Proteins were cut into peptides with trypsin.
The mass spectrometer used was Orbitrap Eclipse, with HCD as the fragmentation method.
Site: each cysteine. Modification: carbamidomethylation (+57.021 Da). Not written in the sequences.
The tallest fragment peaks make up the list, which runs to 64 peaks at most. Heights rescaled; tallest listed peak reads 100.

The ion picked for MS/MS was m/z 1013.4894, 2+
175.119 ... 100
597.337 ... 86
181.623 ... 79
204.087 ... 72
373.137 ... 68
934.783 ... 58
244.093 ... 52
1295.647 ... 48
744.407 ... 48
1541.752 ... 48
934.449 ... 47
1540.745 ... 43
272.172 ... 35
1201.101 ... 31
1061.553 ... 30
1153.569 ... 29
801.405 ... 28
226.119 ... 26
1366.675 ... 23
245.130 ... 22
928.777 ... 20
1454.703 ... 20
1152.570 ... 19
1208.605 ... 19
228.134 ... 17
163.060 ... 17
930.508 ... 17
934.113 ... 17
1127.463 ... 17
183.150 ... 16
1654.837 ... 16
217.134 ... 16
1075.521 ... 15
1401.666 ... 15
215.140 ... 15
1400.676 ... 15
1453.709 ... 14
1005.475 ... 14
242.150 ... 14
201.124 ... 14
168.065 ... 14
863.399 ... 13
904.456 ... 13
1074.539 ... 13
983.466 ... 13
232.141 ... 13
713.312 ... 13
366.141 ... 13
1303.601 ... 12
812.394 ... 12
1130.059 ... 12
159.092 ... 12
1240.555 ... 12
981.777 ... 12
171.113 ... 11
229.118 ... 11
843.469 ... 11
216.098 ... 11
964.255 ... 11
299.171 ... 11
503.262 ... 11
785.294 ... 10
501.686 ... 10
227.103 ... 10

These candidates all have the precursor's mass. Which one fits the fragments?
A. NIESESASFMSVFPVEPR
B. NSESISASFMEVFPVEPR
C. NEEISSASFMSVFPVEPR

Candidate C. Matched ions (b and y): 12 for A, 5 for B and 14 for C.

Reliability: 0.99
Fragment assignments:
175.119	y1
272.172	y2
597.337	y5
744.407	y6
843.469	y7
930.508	y8
1061.553	y9
1208.605	y10
1295.647	y11
1366.675	y12
1453.709	y13
1540.745	y14
244.093	b2
373.137	b3
713.312	b7-18
216.098	a2
1454.703	y13 isotope
1541.752	y14 isotope